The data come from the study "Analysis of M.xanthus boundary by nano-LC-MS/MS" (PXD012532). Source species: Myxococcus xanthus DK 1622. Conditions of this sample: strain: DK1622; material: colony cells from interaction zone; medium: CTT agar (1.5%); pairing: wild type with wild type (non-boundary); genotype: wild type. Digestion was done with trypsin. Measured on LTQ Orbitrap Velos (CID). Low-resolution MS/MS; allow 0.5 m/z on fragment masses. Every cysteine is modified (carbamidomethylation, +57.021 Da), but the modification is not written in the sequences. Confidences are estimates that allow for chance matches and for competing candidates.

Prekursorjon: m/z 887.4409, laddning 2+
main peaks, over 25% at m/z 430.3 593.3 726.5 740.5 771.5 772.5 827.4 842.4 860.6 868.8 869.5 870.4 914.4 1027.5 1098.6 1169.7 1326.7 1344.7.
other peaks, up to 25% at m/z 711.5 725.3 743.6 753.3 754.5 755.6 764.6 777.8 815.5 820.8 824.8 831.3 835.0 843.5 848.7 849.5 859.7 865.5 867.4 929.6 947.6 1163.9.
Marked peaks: y4 = 430.3 | y5 = 593.3 | y6 = 740.5 | y7 = 827.4 | y8 = 914.4 | y9 = 1027.5 | y10 = 1098.6 | y11 = 1169.7 | y15(2+) = 772.5 | b9 = 860.6 | b10 = 947.6 | b13 = 1344.7 | b10-18 = 929.6 | b13-18 = 1326.7
Peptide: MVSSTVAALSSFYPDAK
Confidence: firm, 99%
PTMs: none | Formula: C79H124N18O26S | Monoisotopic mass: 1772.8655 Da | Intensity explained: 55% | Bonds covered: 9 of 16 | From protein: Citrate synthase (gltA, Q1D6L0) | Protein positions: 137-153 | Neutral mass: 1772.867 Da | Termini: one end was not made by the enzyme | Residues whose order the peaks leave open: M1-V2, S3-V6, P14-K17